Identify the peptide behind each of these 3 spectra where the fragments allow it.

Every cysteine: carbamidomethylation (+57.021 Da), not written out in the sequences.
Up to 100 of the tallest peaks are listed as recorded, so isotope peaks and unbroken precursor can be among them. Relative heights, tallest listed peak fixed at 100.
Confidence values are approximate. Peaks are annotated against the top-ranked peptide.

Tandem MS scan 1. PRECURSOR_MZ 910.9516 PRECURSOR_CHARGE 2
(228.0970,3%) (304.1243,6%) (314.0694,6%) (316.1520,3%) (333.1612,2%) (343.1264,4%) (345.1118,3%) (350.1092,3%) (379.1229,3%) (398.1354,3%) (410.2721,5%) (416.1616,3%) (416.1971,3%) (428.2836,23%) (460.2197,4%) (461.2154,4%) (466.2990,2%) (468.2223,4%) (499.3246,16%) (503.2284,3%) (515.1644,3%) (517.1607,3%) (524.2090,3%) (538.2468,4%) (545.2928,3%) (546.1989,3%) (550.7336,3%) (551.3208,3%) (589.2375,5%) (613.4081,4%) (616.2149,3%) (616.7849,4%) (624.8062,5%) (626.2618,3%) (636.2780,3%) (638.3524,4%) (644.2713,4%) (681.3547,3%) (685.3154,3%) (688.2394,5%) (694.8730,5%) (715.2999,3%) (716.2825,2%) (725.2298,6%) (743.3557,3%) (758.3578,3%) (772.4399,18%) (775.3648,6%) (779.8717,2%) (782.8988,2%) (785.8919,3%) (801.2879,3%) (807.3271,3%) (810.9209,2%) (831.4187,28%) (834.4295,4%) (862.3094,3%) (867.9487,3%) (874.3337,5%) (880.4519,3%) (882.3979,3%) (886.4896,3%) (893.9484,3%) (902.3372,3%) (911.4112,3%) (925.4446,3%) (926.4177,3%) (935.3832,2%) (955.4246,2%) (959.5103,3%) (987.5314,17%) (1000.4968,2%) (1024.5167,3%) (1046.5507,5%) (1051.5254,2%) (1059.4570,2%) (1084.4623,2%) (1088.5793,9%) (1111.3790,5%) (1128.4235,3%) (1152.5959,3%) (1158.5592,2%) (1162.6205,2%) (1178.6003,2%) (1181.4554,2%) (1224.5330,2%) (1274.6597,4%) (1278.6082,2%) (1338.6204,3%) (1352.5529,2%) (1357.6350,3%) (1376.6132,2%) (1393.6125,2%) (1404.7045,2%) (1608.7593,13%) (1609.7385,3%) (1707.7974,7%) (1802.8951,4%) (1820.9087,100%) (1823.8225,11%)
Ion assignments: 831.4187 is y7; 959.5103 is y8 +K; 1046.5507 is y9 +S; 1274.6597 is y11 +DI; 775.3648 is b7; 416.1616 is b4-H2O; 644.2713 is b6-H2O; 1820.9087 is precursor
Best hit: SNTMLDISKPITEDTR - leaning, 70%

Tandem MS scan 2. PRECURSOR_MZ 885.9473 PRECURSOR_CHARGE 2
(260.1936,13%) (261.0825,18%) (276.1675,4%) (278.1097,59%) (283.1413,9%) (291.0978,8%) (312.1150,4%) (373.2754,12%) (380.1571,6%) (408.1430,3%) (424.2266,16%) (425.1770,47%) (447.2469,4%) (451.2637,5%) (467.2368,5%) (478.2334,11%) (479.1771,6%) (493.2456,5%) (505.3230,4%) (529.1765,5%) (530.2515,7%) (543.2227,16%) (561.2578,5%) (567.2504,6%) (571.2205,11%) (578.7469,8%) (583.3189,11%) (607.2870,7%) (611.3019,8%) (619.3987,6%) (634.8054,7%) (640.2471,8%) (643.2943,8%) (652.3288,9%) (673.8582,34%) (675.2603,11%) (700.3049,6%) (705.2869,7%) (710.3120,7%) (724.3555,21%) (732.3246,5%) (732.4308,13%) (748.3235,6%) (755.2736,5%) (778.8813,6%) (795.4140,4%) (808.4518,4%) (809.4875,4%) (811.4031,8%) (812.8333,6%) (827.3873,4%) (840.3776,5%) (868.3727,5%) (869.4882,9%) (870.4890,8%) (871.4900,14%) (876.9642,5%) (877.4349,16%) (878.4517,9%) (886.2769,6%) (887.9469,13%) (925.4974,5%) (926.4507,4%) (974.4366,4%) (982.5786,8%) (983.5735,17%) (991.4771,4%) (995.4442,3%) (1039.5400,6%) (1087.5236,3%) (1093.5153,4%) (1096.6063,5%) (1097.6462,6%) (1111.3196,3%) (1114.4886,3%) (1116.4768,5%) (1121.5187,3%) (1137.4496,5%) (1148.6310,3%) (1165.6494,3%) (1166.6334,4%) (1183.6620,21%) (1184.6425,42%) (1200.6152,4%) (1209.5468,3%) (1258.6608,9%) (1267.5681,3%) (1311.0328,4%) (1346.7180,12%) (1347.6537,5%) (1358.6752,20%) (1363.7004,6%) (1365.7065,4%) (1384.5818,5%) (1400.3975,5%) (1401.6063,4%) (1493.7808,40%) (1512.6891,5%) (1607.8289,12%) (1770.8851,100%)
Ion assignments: 260.1936 is y2 +LK; 373.2754 is y3 +L; 732.4308 is y6 +DIM; 869.4882 is y7 +H; 982.5786 is y8 +L; 1096.6063 is y9 +N; 1183.6620 is y10 +S; 1346.7180 is y11 +Y; 673.8582 is y11(2+); 1493.7808 is y12 +F; 1607.8289 is y13 +N; 278.1097 is b2 +YN; 425.1770 is b3 +F; 1267.5681 is b10; 1165.6494 is y10-H2O; 1166.6334 is y10-NH3; 583.3189 is y10-H2O(2+); 795.4140 is y13-H2O(2+); 261.0825 is b2-NH3; 571.2205 is b4-NH3; 1137.4496 is b9-NH3; 877.4349 is precursor-NH3(2+); 1770.8851 is precursor; 870.4890 is y7 isotope
Best hit: YNFYSNLHDIMLLK - confident, 99%
PTMs: none
Molecular formula: C83H123N19O22S
Calculated monoisotopic mass: 1769.8811 Da
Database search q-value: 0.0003
Organism: Mus musculus

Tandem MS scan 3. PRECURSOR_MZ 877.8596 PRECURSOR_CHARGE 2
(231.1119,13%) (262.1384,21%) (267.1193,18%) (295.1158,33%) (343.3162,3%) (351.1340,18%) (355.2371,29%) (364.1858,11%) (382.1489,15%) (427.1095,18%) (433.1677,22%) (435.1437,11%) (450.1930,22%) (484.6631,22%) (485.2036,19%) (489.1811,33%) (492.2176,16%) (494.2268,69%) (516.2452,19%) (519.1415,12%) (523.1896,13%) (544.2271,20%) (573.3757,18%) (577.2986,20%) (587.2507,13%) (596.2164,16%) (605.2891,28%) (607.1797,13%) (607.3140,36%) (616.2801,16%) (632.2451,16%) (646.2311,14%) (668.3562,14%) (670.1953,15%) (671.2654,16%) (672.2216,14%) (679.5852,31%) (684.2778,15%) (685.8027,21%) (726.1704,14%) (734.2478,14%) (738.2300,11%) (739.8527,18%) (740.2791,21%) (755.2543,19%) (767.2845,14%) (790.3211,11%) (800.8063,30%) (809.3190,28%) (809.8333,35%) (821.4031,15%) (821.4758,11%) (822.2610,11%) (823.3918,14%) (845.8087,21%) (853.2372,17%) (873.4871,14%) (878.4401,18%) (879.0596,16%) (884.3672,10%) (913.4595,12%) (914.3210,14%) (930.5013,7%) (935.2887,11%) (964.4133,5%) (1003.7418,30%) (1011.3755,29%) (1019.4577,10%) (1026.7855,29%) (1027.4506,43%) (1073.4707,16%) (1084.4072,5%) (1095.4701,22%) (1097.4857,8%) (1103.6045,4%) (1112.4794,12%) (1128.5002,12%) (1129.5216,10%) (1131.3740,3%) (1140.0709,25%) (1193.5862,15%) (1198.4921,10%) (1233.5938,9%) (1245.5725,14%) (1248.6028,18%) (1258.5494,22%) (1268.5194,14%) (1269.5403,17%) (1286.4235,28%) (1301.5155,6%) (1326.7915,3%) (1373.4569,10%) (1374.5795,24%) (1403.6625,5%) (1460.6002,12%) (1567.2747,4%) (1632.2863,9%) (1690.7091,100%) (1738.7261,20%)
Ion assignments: 262.1384 is y2 +DK; 494.2268 is y4 +MT; 607.3140 is y5 +L; 821.4031 is y7 +DV; 1095.4701 is y9 +NC; 1258.5494 is y10 +Y; 1460.6002 is y12 +SD; 295.1158 is b2 +M[+15.9949]F; 382.1489 is b3 +S; 964.4133 is y8-NH3; 231.1119 is b2-CH4SO; 433.1677 is b4-CH4SO; 1084.4072 is b9-CH4SO; 1131.3740 is b9-NH3; 267.1193 is a2
Best hit: M[+15.9949]FSDYNCDVLMTDK - confident, 99%
PTMs: oxidation on M1
Molecular formula: C73H111N17O27S3
Calculated monoisotopic mass: 1753.6997 Da
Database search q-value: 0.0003

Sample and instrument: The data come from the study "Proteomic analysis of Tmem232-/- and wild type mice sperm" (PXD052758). The sample analysed here came from Mus musculus. Digestion of the proteins employed trypsin. Measured on timsTOF Pro. Fragment peaks have been charge-reduced to 1+ wherever their charge could be determined.